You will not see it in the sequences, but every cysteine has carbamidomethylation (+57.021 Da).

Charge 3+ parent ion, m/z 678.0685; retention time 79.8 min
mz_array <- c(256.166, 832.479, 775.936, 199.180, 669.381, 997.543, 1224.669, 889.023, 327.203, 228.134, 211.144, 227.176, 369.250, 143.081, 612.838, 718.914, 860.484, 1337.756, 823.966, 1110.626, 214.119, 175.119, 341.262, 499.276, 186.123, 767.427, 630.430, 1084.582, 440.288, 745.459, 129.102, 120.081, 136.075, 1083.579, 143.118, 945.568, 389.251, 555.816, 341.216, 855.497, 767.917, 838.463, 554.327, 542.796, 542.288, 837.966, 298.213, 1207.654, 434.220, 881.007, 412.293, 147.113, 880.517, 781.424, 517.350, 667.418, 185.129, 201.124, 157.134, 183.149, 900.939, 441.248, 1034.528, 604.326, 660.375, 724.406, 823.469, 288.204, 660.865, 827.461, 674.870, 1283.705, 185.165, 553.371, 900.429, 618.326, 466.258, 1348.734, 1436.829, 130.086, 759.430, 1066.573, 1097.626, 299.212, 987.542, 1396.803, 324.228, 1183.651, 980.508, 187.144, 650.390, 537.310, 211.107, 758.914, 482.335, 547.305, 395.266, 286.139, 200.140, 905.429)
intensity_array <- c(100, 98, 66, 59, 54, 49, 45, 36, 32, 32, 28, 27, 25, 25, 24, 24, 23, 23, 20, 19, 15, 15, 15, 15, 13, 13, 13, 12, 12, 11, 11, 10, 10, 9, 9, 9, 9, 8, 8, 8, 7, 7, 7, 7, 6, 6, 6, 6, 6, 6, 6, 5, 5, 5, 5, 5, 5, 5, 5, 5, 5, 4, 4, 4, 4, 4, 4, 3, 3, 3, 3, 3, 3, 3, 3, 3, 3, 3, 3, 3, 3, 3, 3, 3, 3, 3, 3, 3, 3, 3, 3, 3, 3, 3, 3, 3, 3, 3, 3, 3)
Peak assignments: 143.081 -> b2+, 157.134 -> internal AL-CO, 175.119 -> y1+, 185.129 -> internal AL, 186.123 -> y3-H2O++, 199.180 -> internal LI-CO, 200.140 -> internal LN-CO, 214.119 -> internal NV, 227.176 -> internal LI, 228.134 -> internal LN, 256.166 -> b3+, 288.204 -> y2+, 298.213 -> internal ALI, 327.203 -> internal LNV, 341.216 -> internal ILN, 369.250 -> b4+, 389.251 -> y3+, 440.288 -> internal ILNV, 441.248 -> internal NVIN, 482.335 -> b5+, 499.276 -> y8++, 517.350 -> y4+, 547.305 -> y9-NH3++, 555.816 -> y9++, 604.326 -> y10-NH3++, 612.838 -> y10++, 630.430 -> y5+, 660.375 -> y11-H2O++, 660.865 -> y11-NH3++, 669.381 -> y11++, 718.914 -> y12++, 745.459 -> y6+, 767.427 -> y13-NH3++, 775.936 -> y13++, 823.469 -> y14-H2O++, 823.966 -> y14-NH3++, 832.479 -> y14++, 860.484 -> y7+, 889.023 -> y15++, 945.568 -> y16++, 980.508 -> y8-NH3+, 997.543 -> y8+, 1110.626 -> y9+, 1207.654 -> y10-NH3+, 1224.669 -> y10+, 1337.756 -> y11+, 1436.829 -> y12+
Assignment: AALILNVINLHDDLKTLR (0.99)
Elemental formula: C91H158N26O26 | Mass error: -0.2 ppm | Intensity explained: 77% | Bond coverage: 16 of 17 | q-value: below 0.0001 | Observed mass: 2031.184 Da

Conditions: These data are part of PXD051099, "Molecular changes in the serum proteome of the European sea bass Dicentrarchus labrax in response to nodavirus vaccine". Taxon: Dicentrarchus labrax. Sample conditions: material: blood serum. Protease used: trypsin. Acquisition instrument: Orbitrap Exploris 480.